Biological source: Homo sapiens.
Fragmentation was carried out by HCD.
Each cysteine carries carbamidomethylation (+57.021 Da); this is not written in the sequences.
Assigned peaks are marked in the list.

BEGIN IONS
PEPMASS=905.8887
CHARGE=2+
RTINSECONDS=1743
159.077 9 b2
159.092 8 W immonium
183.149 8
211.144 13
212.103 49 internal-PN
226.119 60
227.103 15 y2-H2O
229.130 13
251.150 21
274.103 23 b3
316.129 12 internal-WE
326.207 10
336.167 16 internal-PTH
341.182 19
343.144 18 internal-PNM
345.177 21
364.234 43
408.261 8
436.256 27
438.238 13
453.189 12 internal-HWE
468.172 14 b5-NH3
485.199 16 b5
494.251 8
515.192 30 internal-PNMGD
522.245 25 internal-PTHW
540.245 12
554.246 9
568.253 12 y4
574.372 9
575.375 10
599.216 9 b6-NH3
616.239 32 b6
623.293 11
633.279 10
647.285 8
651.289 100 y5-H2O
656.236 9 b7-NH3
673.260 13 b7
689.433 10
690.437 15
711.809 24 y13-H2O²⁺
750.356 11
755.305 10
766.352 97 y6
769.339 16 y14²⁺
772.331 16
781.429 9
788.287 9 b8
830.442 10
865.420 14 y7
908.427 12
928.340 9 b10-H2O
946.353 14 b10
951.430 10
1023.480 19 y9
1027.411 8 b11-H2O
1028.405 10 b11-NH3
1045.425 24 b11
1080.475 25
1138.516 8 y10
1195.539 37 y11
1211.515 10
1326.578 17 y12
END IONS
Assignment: TGDPNMGDSAVPTHWEP (prob. 99%)
Modifications: none
Theoretical neutral mass: 1809.7628 Da
Precursor error: +0.0 ppm
Share of listed intensity explained: 61%
Protein's organism: Homo sapiens